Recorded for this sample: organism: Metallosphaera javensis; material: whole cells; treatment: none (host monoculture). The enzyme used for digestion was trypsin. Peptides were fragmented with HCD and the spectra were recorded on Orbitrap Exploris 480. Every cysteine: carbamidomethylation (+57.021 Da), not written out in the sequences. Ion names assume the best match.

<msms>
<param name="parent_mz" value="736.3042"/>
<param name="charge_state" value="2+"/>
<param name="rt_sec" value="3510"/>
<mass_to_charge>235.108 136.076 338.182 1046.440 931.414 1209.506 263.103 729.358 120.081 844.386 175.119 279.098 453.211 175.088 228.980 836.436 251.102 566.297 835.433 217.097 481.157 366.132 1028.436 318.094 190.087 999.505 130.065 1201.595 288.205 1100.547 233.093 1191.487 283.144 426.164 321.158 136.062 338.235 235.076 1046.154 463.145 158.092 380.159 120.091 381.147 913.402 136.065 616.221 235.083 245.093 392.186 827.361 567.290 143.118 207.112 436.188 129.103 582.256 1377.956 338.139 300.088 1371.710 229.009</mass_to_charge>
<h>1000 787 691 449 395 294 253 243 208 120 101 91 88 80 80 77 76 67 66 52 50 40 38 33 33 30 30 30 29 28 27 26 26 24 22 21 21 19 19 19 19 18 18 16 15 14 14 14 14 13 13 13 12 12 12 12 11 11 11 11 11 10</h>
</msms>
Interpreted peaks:
175.119: y1
338.182: y2
453.211: y3
566.297: y4
729.358: y5
844.386: y6
931.414: y7
1046.440: y8
1209.506: y9
263.103: b2
426.164: b3
158.092: y1-NH3
321.158: y2-NH3
436.188: y3-NH3
827.361: y6-NH3
913.402: y7-H2O
1028.436: y8-H2O
1191.487: y9-H2O
245.093: b2-H2O
235.108: a2
251.102: internal-YD-CO
279.098: internal-YD
318.094: internal-DSD
366.132: internal-YDS
481.157: internal-YDSD
120.081: immonium F
136.076: immonium Y
Assignment: DFYDSDYIDYR [99%]
Intensity explained: 85%
Bonds covered: 9 of 10
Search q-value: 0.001